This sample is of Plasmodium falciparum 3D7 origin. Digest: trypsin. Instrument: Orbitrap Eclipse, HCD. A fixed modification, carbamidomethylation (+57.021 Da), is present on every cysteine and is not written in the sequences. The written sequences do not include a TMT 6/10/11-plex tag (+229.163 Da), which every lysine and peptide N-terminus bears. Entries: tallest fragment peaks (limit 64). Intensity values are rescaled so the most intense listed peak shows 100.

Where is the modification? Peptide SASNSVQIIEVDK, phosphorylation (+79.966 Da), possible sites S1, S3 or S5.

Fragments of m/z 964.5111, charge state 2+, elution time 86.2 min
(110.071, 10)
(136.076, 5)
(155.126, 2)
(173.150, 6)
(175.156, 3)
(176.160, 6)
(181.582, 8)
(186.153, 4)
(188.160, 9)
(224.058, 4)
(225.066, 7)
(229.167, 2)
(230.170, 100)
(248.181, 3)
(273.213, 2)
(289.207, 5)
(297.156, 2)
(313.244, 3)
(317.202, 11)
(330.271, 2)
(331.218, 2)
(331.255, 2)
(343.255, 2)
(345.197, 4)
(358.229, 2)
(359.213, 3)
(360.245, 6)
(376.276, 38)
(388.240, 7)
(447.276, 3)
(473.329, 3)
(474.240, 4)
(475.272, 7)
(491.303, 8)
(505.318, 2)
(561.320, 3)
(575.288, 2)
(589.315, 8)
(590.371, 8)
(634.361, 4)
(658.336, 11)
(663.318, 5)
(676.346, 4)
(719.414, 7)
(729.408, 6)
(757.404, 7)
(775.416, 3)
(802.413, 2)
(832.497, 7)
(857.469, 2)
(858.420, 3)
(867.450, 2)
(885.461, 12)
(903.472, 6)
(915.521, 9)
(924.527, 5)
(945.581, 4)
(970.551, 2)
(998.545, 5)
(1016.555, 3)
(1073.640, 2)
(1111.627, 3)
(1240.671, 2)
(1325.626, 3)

The modified site is S5, giving SASNS[Phospho]VQIIEVDK. Fits S5, not S3: b3 at 475.272 and b4 at 589.315. A fit to b1 at 317.202, b2 at 388.240 and b4 at 589.315 is obtained with S5 and not with S1.

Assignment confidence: very high, 99%
What each peak is: 230.170 is intact tag | 376.276 is y1 | 885.461 is b7-H3PO4 | 658.336 is b5-H3PO4 | 317.202 is b1 | 915.521 is prec-H3PO4^2 | 491.303 is y2 | 589.315 is b4 | 590.371 is y3 | 719.414 is y4 | 388.240 is b2 | 475.272 is b3 | 757.404 is b6-H3PO4 | 832.497 is y5 | 360.245 is a2 | 289.207 is a1 | 998.545 is b8-H3PO4 | 945.581 is y6 | 1111.627 is b9-H3PO4 | 447.276 is a3 | 561.320 is a4 | 1073.640 is y7 | 1240.671 is b10-H3PO4